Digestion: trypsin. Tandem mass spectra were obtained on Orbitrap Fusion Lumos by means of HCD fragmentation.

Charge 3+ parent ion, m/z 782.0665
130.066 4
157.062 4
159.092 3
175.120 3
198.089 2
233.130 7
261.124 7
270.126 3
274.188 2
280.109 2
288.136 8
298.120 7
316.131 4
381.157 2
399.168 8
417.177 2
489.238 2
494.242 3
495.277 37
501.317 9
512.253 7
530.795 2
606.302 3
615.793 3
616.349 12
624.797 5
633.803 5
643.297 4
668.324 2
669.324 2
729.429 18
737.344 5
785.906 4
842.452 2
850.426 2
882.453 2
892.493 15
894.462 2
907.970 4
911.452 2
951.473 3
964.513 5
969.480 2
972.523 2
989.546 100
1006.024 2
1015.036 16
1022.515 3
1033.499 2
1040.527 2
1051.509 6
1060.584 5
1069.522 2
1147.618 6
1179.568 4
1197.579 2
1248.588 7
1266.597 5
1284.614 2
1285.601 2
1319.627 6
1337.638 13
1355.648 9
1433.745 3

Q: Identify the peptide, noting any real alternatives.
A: {"EWTLMLHGTQSAPYIDQVVR": "99%"}

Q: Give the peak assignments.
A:
y1+: 175.120
y2+: 274.188
y4+: 501.317
y5+: 616.349
y6+: 729.429
y7+: 892.493
y8+: 989.546
y8++: 495.277
y9+: 1060.584
y9++: 530.795
y10+: 1147.618
y13+: 1433.745
y14++: 785.906
y15++: 842.452
y16++: 907.970
y17++: 964.513
y18++: 1015.036
b2+: 316.131
b3+: 417.177
b7+: 911.452
b9+: 1069.522
b10+: 1197.579
b11+: 1284.614
b12+: 1355.648
y8-NH3+: 972.523
y18-H2O++: 1006.024
b2-H2O+: 298.120
b3-H2O+: 399.168
b4-H2O+: 512.253
b5-H2O+: 643.297
b9-H2O+: 1051.509
b10-H2O+: 1179.568
b11-H2O+: 1266.597
b11-H2O++: 633.803
b12-H2O+: 1337.638
b12-H2O++: 669.324
a2+: 288.136
internal PY-CO: 233.130
internal PY: 261.124
internal PYID: 489.238
imm(W): 159.092

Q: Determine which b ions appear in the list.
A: b2, b3, b7, b9, b10, b11 and b12.